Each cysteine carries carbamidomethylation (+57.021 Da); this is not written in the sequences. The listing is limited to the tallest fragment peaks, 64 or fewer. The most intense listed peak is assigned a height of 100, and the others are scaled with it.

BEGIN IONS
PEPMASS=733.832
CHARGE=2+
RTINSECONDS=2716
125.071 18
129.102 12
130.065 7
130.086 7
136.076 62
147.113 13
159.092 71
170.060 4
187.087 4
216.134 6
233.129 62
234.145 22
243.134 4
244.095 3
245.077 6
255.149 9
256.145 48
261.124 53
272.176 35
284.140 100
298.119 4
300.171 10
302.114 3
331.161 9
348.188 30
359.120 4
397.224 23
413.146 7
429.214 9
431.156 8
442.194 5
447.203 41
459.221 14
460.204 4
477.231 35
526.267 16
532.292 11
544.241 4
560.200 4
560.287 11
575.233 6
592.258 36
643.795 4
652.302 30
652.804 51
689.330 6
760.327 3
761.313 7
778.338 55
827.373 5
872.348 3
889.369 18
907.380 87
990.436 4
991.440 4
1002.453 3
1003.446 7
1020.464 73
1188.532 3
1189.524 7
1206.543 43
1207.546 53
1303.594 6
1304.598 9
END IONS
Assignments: {"y1-H2O": 129.102, "y1-NH3": 130.086, "imm Y": 136.076, "y1": 147.113, "imm W": 159.092, "y2-H2O": 216.134, "a2": 233.129, "y2": 234.145, "int. IE": 243.134, "int. EN": 244.095, "int. DE": 245.077, "int. PW-CO": 256.145, "b2": 261.124, "int. WI-CO": 272.176, "int. PW": 284.140, "int. WI": 300.171, "int. WD": 302.114, "y3-NH3": 331.161, "y3": 348.188, "int. DEN": 359.120, "int. PWI": 397.224, "int. EWD-H2O": 413.146, "int. WIE": 429.214, "int. EWD": 431.156, "b3": 447.203, "y4-H2O": 459.221, "y4-NH3": 460.204, "y4": 477.231, "int. PWIE": 526.267, "a4": 532.292, "int. IEWD": 544.241, "int. EWDE": 560.200, "b4": 560.287, "y5-NH3": 575.233, "y5": 592.258, "y10-NH3^2": 643.795, "y10^2": 652.302, "b5": 689.330, "y6-H2O": 760.327, "y6-NH3": 761.313, "y6": 778.338, "int. PWIEWD": 827.373, "y7-H2O": 889.369, "y7": 907.380, "b7": 990.436, "b7+i": 991.440, "y8-H2O": 1002.453, "y8-NH3": 1003.446, "y8": 1020.464, "y9-H2O": 1188.532, "y9-NH3": 1189.524, "y9": 1206.543, "y9+i": 1207.546, "y10": 1303.594}
Candidates:
* YPWIEWDENSK - high, 99%
Modified residues: none
Chemical formula: C69H91N15O21
Calculated monoisotopic mass: 1465.6514 Da
Explained intensity: 91%
Bond coverage: 10 of 10
Precursor neutral mass: 1465.649 Da
Order not fixed by the main ion series: none

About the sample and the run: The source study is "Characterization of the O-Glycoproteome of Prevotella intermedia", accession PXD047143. Taxon: Prevotella intermedia ATCC 25611 = DSM 20706. Sample details: strain: ATCC 25611. The digest was prepared with trypsin. The instrument used was Orbitrap Fusion Lumos.